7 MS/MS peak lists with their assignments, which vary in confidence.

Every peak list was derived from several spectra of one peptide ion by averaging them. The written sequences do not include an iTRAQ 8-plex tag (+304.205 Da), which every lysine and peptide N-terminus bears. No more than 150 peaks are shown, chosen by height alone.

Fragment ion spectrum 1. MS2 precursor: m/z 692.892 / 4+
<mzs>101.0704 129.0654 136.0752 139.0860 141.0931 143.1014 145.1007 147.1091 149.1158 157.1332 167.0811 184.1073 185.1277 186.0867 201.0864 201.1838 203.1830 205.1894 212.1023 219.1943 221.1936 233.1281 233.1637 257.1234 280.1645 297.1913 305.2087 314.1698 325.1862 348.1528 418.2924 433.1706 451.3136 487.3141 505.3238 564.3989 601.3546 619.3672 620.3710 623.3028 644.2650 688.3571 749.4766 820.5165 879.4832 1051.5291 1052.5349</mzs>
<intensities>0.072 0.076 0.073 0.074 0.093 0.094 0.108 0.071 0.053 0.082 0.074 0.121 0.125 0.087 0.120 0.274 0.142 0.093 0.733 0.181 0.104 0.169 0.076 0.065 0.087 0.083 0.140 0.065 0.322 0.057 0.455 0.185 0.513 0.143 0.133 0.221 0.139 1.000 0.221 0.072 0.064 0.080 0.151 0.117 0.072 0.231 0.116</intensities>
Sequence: ISNPYGDPNILAEFIAGQLK
Estimated probability: 90%
Calculated mass: 2767.5370 Da | Residues whose order the peaks leave open: P4-Y5, G6-D7, P8-I15, G17-Q18
Identified fragments: 619.3672 is b3, 212.1023 is int. NP, 451.3136 is y1, 418.2924 is b1, 325.1862 is int. PNI, 1051.5291 is b7, 620.3710 is b3 isotope, 564.3989 is y2, 433.1706 is int. PYGD, 749.4766 is y4, 487.3141 is b2-H2O, 305.2087 is cleaved tag, 601.3546 is b3-H2O, 505.3238 is b2, 185.1277 is int. LA, 184.1073 is int. NP-CO, 201.0864 is int. AE, 820.5165 is y5, 1052.5349 is b7 isotope, 186.0867 is int. GQ, 157.1332 is int. LA-CO, 129.0654 is int. AG, 136.0752 is Y immonium, 101.0704 is Q immonium, 879.4832 is b5, 257.1234 is int. AGQ, 314.1698 is int. LAE, 644.2650 is int. PYGDPN, 348.1528 is int. AEF

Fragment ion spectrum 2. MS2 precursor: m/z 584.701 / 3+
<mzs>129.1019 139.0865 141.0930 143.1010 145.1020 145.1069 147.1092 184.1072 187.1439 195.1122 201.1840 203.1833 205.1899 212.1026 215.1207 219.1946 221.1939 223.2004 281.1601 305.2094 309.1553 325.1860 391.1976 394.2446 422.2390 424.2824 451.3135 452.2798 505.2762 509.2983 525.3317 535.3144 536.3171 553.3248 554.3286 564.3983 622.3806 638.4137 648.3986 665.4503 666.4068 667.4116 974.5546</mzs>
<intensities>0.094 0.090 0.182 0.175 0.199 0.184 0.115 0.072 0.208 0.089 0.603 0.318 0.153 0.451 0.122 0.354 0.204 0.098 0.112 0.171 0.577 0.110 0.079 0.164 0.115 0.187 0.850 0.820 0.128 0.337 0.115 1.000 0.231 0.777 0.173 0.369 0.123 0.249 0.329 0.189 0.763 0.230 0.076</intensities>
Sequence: FTLPPNLTLK
Estimated probability: 99%
Calculated mass: 1751.0807 Da | Residues whose order the peaks leave open: P4-N6
Identified fragments: 535.3144 is b2-H2O, 451.3135 is y1, 452.2798 is b1, 553.3248 is b2, 666.4068 is b3, 309.1553 is int. PPN, 212.1026 is int. PN, 564.3983 is y2, 648.3986 is b3-H2O, 638.4137 is a3, 536.3171 is b2-H2O isotope, 667.4116 is b3 isotope, 665.4503 is y3, 424.2824 is a1, 554.3286 is b2 isotope, 305.2094 is cleaved tag, 525.3317 is a2, 422.2390 is int. LPPN, 325.1860 is int. PNL, 195.1122 is int. PP, 974.5546 is b6, 184.1072 is int. PN-CO

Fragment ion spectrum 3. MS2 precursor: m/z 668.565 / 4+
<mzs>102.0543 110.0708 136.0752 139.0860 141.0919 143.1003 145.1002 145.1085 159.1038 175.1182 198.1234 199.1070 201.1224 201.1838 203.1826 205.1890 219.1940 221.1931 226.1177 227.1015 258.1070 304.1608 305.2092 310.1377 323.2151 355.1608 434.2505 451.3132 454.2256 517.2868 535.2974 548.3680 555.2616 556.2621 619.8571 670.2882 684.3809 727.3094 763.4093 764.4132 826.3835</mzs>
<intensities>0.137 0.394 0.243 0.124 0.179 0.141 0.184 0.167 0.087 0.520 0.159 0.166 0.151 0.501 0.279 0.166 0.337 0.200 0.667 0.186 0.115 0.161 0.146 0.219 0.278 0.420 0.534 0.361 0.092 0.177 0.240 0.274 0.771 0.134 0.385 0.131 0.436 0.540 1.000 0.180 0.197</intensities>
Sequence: ETLDLPQEVGNDDDVGDGGHER
Estimated probability: 90%
Calculated mass: 2670.2312 Da | Residues whose order the peaks leave open: L3-D4, L5-D14, G18-H20
Identified fragments: 763.4093 is b4, 555.2616 is y5, 226.1177 is int. PQ, 727.3094 is y7, 434.2505 is b1, 175.1182 is y1, 355.1608 is int. PQE, 110.0708 is H immonium, 535.2974 is b2, 826.3835 is y8, 764.4132 is b4 isotope, 517.2868 is b2-H2O, 304.1608 is y2, 198.1234 is int. PQ-CO, 305.2092 is cleaved tag, 102.0543 is E immonium, 556.2621 is y5 isotope, 670.2882 is y6, 258.1070 is int. QE, 454.2256 is int. DLPQ

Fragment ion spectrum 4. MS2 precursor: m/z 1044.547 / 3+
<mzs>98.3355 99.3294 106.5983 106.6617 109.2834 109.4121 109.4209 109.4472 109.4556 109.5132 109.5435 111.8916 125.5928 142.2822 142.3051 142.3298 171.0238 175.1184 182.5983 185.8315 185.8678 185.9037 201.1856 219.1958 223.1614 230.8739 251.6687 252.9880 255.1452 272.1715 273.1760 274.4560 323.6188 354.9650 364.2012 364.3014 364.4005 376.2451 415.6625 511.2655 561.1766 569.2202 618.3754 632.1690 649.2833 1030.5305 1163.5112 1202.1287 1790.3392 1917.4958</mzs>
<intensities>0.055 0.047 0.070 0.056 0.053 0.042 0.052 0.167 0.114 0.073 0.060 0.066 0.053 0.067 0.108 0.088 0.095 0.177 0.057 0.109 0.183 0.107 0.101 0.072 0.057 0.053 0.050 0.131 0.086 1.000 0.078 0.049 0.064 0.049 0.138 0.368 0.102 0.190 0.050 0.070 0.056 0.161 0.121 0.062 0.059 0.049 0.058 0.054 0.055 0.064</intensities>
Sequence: ALEKPDGGEFGNYYSLPALNDPR
Estimated probability: 60%
Identified fragments: 272.1715 is y2, 376.2451 is b1, 175.1184 is y1, 618.3754 is b3, 255.1452 is y2-NH3, 273.1760 is y2 isotope

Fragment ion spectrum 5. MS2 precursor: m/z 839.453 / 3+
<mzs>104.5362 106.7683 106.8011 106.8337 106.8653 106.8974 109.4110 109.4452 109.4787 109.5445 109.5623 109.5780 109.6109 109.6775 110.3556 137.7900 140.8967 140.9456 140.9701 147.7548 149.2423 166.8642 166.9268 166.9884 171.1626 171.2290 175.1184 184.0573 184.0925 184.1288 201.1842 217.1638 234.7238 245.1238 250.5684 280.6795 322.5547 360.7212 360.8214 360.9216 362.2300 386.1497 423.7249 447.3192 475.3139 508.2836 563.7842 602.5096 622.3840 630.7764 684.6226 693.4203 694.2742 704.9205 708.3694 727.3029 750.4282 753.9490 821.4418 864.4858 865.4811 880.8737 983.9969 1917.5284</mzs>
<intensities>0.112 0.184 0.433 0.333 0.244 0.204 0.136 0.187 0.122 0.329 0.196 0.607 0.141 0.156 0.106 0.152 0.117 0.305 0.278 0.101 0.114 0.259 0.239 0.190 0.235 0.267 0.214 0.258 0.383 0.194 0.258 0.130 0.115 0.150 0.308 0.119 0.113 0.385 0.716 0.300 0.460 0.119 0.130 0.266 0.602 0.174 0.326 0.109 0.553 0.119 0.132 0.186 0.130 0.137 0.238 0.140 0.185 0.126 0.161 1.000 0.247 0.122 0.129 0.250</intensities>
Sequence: GIFAGNIFDLGSAQLAEVFSR
Estimated probability: 99%
Calculated mass: 2515.3378 Da | Residues whose order the peaks leave open: I7-Q14, A16-E17, V18-S20
Identified fragments: 864.4858 is b6, 475.3139 is b2, 622.3840 is b3, 362.2300 is b1, 447.3192 is a2, 865.4811 is b6 isotope, 708.3694 is y6, 175.1184 is y1, 693.4203 is b4, 750.4282 is b5, 508.2836 is y4, 821.4418 is y7, 245.1238 is y2-NH3

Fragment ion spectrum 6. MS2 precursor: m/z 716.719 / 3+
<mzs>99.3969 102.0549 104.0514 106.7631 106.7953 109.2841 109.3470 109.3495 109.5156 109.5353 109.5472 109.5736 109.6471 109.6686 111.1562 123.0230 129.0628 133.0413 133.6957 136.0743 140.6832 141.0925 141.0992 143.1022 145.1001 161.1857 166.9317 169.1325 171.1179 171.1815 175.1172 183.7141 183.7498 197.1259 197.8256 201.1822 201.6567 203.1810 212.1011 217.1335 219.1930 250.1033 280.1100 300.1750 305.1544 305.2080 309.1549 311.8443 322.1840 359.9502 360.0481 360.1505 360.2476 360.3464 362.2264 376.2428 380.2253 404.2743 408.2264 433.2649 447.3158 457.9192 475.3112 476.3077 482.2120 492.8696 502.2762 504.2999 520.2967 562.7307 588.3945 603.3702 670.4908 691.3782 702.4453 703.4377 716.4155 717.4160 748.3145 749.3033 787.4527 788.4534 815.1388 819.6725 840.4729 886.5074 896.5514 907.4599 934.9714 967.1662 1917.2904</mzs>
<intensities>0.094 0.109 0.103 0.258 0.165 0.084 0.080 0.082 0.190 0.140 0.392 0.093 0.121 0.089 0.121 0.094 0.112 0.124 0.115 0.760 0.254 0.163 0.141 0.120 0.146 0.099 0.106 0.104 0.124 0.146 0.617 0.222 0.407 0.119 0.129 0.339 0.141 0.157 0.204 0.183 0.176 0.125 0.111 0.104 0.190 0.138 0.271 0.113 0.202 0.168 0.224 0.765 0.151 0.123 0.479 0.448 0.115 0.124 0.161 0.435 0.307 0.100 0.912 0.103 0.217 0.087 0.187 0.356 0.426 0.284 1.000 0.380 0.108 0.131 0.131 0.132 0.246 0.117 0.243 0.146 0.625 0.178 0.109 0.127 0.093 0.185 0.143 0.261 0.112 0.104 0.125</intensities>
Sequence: GLLPPNVMDSEQQIFR
Estimated probability: 99%
Calculated mass: 2147.1352 Da | Residues whose order the peaks leave open: P4-N6, V7-D9, S10-E11, Q12-I14
Identified fragments: 588.3945 is b3, 475.3112 is b2, 175.1172 is y1, 362.2264 is b1, 447.3158 is a2, 309.1549 is int. PPN, 907.4599 is y7, 322.1840 is y2, 305.1544 is y2-NH3, 896.5514 is b6, 305.2080 is cleaved tag, 691.3782 is y5, 102.0549 is E immonium, 104.0514 is M immonium, 476.3077 is b2 isotope

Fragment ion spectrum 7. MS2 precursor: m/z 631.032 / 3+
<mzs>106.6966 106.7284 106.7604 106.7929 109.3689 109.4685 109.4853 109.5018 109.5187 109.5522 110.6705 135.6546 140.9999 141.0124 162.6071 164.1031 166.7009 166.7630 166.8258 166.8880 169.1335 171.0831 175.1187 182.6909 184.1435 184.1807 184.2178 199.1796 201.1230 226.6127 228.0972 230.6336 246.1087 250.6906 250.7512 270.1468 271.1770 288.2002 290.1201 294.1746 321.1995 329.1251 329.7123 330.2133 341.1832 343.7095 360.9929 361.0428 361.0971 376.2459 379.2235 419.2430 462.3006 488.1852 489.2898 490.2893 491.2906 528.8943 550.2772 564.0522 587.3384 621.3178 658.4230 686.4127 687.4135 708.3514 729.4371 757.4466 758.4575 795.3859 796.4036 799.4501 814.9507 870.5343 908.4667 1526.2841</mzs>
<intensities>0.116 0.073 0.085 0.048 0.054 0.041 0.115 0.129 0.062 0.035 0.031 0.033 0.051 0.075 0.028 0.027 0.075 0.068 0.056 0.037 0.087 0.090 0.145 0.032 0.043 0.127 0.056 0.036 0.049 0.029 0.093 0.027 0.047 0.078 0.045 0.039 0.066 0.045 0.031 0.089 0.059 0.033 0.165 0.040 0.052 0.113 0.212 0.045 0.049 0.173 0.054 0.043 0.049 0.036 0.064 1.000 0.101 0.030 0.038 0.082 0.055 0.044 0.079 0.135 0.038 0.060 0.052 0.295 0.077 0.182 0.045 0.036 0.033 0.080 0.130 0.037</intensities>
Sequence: ANPVALLLSSAMMLR
Estimated probability: 99%
Calculated mass: 1890.0738 Da | Residues whose order the peaks leave open: none
Identified fragments: 490.2893 is b2, 757.4466 is b5, 795.3859 is y7, 376.2459 is b1, 175.1187 is y1, 686.4127 is b4, 908.4667 is y8, 491.2906 is b2 isotope, 228.0972 is int. SSA-H2O, 870.5343 is b6, 658.4230 is a4, 758.4575 is b5 isotope, 271.1770 is y2-NH3, 708.3514 is y6, 587.3384 is b3, 201.1230 is int. LS, 462.3006 is a2, 246.1087 is int. SSA, 288.2002 is y2, 621.3178 is y5, 419.2430 is y3, 550.2772 is y4, 687.4135 is b4 isotope, 290.1201 is int. SAM

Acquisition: Material from Arabidopsis thaliana was analysed. MS2 fragmentation method: HCD.